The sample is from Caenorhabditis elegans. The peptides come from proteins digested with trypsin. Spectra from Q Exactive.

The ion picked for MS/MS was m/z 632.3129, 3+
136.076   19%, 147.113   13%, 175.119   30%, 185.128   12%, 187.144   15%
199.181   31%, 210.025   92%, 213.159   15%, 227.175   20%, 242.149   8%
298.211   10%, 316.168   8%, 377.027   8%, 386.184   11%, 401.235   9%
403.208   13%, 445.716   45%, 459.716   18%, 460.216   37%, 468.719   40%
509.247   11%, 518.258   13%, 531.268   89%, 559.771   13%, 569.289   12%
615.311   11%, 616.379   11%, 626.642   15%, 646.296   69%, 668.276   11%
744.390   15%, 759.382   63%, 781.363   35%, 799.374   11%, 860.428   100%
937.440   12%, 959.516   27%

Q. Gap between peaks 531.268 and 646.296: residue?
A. Gap 115.028: aspartate (D), residue mass 115.027.

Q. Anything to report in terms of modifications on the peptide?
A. No modifications to list.

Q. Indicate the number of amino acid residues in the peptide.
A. The peptide has 17 residues.

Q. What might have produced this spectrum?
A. ETGNHFIHVTLDGAPMR - very high

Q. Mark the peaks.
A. y1 +R (175.119) | y3 +PM (403.208) | y5 +GA (531.268) | y6 +D (646.296) | y7 +L (759.382) | y8 +T (860.428) | b7 (799.374) | b8 2+ +H (468.719) | b9 2+ +V (518.258) | y3-NH3 (386.184) | b6-H2O (668.276) | b7-H2O (781.363) | b8-H2O 2+ (459.716) | b9-H2O 2+ (509.247) | b10-H2O 2+ (559.771) | precursor-NH3 3+ (626.642)

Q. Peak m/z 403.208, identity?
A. The annotation at m/z 403.208 is y3, which stands for the last 3 residues (PMR), charge 1+.

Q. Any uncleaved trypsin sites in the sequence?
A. No missed sites.